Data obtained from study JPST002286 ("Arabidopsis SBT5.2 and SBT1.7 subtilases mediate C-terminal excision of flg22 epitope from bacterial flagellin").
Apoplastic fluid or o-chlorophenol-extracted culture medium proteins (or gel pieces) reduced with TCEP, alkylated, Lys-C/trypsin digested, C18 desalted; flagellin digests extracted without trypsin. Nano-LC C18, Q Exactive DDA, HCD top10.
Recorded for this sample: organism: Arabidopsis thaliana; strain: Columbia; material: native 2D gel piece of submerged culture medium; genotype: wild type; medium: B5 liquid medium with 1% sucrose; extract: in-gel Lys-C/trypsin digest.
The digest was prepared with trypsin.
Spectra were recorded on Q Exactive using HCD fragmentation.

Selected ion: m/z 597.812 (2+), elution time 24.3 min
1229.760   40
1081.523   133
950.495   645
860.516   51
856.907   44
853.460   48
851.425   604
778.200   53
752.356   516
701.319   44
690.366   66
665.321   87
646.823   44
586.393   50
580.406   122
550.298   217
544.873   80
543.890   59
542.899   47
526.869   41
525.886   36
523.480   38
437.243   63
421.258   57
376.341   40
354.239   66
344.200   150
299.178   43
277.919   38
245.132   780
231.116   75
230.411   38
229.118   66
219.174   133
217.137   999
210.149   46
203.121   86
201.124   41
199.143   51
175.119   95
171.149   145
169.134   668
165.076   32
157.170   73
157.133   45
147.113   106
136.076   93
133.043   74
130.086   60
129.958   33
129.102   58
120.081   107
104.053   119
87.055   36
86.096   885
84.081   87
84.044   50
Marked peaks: 175.12 [y1 +R], 421.26 [y3 +VF], 550.30 [y4 +E], 665.32 [y5 +D], 752.36 [y6 +S], 851.43 [y7 +V], 950.50 [y8 +V], 245.13 [b2 +IM], 344.20 [b3 +V], 217.14 [a2], 171.15 [int VV-CO], 199.14 [int VV], 201.12 [int EV-CO], 203.12 [int MV-CO], 229.12 [int EV], 231.12 [int MV], 84.04 [imm. E-H2O], 86.10 [imm. L/I], 104.05 [imm. M], 120.08 [imm. F]
First choice: IMVVSDEVFR (0.99)
Mods: none
Elemental formula: C53H87N13O16S
Calculated mass: 1193.6114 Da
Matched intensity: 67%
Bond coverage: 7 of 9
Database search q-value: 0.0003
Order not fixed by the main ion series: I1-M2, V8-F9